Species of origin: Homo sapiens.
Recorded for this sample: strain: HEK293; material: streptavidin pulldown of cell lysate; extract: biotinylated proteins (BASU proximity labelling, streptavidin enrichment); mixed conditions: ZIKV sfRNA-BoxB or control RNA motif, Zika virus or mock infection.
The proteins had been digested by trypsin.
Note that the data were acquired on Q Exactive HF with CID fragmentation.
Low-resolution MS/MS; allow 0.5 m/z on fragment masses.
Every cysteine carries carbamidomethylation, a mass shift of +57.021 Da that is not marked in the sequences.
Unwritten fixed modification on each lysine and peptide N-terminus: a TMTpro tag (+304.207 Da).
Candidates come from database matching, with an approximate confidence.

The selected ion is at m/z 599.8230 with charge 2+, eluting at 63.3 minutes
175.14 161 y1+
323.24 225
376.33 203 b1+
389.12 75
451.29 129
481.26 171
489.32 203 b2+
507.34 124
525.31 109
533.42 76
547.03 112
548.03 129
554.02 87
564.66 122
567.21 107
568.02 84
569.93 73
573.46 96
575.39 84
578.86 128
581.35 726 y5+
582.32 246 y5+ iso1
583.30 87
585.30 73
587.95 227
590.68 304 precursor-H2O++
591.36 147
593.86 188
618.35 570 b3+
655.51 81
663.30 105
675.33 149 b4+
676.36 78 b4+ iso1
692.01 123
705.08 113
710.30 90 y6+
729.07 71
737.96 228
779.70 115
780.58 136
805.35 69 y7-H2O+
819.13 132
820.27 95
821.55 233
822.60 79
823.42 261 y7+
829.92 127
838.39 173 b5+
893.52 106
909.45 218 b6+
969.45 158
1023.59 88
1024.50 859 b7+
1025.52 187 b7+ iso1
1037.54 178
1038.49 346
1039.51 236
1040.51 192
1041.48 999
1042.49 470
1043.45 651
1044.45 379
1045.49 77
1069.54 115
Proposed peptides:
* ALEGYADR - confident
Modifications: only the fixed ones
Chemical formula: C46[13C]7H84N12[15N]2O17
Cleavages seen: 7 of 7
Protein: Isoform 4 of Microtubule-associated protein 4 (MAP4, P27816-4)
Organism: Homo sapiens
Precursor neutral mass: 1197.631 Da